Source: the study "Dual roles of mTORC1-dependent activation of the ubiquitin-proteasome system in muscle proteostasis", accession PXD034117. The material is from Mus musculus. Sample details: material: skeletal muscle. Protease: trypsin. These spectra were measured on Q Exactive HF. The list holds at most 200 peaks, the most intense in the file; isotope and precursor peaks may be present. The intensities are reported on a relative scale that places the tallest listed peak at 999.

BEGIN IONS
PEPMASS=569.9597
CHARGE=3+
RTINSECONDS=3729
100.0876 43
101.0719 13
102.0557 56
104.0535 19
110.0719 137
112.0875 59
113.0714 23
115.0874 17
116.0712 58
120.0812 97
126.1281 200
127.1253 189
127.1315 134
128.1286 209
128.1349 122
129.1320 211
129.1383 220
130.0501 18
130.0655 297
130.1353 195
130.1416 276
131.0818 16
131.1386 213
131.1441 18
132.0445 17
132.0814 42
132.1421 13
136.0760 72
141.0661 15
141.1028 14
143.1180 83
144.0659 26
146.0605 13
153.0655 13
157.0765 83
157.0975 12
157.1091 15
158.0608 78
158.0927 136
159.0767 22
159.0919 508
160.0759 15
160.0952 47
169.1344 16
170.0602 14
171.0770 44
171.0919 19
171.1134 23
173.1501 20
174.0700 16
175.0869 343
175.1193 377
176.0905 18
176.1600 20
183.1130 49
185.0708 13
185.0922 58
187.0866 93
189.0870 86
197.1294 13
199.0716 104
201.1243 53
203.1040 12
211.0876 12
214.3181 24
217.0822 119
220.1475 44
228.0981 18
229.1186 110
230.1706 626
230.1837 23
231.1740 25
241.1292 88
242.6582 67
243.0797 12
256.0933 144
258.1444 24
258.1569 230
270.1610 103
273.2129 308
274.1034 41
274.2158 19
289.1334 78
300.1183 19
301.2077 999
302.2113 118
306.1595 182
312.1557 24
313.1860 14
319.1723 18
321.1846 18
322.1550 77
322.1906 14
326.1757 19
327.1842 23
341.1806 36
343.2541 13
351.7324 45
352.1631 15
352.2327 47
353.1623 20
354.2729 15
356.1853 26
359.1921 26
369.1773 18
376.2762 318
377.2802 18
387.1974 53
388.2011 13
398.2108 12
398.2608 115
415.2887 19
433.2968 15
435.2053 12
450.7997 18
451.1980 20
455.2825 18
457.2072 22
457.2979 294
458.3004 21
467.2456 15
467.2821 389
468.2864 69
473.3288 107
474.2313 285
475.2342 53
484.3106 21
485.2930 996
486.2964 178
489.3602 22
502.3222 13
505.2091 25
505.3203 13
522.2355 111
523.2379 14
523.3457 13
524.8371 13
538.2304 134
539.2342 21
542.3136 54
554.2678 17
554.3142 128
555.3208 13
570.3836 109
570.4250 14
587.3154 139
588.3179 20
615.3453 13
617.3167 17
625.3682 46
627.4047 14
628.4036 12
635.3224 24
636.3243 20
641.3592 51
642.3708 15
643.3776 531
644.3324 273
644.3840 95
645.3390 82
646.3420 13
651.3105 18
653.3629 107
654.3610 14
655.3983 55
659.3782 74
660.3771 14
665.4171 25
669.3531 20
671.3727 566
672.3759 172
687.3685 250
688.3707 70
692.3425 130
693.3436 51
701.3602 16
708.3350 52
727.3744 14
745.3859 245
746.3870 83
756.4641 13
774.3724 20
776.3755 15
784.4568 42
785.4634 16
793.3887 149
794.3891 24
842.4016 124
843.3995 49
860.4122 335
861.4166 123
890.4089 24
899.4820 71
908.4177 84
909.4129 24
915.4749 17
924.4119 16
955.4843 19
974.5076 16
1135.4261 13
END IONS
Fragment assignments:
- y1 +R, 175.12
- y2 +M, 306.16
- y3 +E, 435.21
- y4 +S, 522.24
- y5 +L, 635.32
- y6 +G, 692.34
- y7 +T, 793.39
- y8 +D, 908.42
- b1 +(tmt)-A, 301.21
- b2 +P, 398.26
- b3 +S, 485.29
- b4 +W(ox), 687.37
- b6 +ID, 915.47
- y1-H2O, 157.11
- y1-NH3, 158.09
- y2-NH3, 289.13
- y4-NH3, 505.21
- y8-H2O, 890.41
- b3-H2O, 467.28
- b4-H2O, 669.35
- a1, 273.21
- a3, 457.30
- internal TG-CO, 131.08
- internal TG-H2O, 141.07
- internal GL-CO, 143.12
- internal PS-CO, 157.10
- internal TG, 159.08
- internal GL, 171.11
- internal LS-H2O, 183.11
- internal PS, 185.09
- internal DT-CO, 189.09
- internal DT-H2O, 199.07
- internal LS, 201.12
- internal DT, 217.08
- internal ID, 229.12
- internal DTG-H2O, 256.09
- internal GLS, 258.14
- internal DTG, 274.10
- internal TGLS, 359.19
- imm(E), 102.06
- imm(M), 104.05
- imm(R-NH3), 112.09
- imm(W), 159.09
- cleaved tag, 230.17
- reporter, 126.13
- reporter, 127.13
- reporter, 127.13
- reporter, 128.13
- reporter, 128.13
- reporter, 129.13
- reporter, 129.14
- reporter, 130.14
- reporter, 130.14
- reporter, 131.14
- reporter, 131.14
- imm(W) 13C, 160.10
- cleaved tag 13C, 231.17
- a1 13C, 274.22
- b1 13C, 302.21
- a3 13C, 458.30
- b3-H2O 13C, 468.29
- b3 13C, 486.30
- y4 13C, 523.24
- y5 13C, 636.32
- b4 13C, 688.37
- y6 13C, 693.34
- y7 13C, 794.39
- y8 13C, 909.41
Peptide: (tmt)-APSW(ox)IDTGLSEMR
Match confidence: low
Other candidates: (tmt)-APSWIDTGLSEM(ox)R - low
These differ only in where the modification sits.
Protein match: Alpha-crystallin B chain (Cryab, P23927)
Protein positions: 57-69
Neutral mass: 1706.857 Da